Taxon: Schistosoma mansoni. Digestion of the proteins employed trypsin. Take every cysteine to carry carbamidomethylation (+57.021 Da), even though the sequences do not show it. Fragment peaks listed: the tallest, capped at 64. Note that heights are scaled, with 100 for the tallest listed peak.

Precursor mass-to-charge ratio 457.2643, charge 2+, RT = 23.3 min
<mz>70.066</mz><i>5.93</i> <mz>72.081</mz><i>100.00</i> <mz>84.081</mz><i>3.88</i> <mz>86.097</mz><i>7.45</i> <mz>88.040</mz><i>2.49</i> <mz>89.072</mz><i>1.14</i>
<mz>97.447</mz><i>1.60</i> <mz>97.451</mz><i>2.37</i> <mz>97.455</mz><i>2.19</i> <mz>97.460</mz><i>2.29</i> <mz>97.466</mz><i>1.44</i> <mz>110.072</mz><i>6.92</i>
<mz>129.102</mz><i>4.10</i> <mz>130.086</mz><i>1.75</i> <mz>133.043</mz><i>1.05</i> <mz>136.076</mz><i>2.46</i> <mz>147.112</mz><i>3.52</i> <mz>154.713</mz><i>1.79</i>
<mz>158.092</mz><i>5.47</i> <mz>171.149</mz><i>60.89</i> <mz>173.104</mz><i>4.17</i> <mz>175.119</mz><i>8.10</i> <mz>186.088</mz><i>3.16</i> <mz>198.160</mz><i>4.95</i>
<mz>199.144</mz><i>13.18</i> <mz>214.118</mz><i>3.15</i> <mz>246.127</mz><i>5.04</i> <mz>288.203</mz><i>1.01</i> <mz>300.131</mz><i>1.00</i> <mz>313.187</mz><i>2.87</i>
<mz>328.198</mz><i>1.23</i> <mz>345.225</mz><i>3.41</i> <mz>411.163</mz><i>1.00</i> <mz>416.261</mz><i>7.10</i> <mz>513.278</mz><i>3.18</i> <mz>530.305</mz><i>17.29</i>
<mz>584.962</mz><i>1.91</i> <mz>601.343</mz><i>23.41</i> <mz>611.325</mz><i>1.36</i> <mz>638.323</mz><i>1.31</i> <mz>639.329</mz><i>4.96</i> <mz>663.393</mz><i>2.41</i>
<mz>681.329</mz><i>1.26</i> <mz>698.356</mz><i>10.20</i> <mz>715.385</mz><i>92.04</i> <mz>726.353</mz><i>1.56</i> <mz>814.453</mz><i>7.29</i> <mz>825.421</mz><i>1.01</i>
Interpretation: VVNANAGLR
ID confidence: 99%
Explained intensity: 83% | Backbone bonds with an ion: 8 of 8 | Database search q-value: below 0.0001 | Observed mass: 912.514 Da | Residues the ladder does not order: none
Explained peaks: 72.08 -> immonium V | 86.10 -> immonium L/I | 158.09 -> y1-NH3 | 171.15 -> a2 | 175.12 -> y1 | 186.09 -> int NA | 199.14 -> b2 | 214.12 -> int VN | 288.20 -> y2 | 300.13 -> int NAN | 313.19 -> b3 | 328.20 -> y3-NH3 | 345.23 -> y3 | 416.26 -> y4 | 513.28 -> y5-NH3 | 530.31 -> y5 | 601.34 -> y6 | 698.36 -> y7-NH3 | 715.39 -> y7 | 814.45 -> y8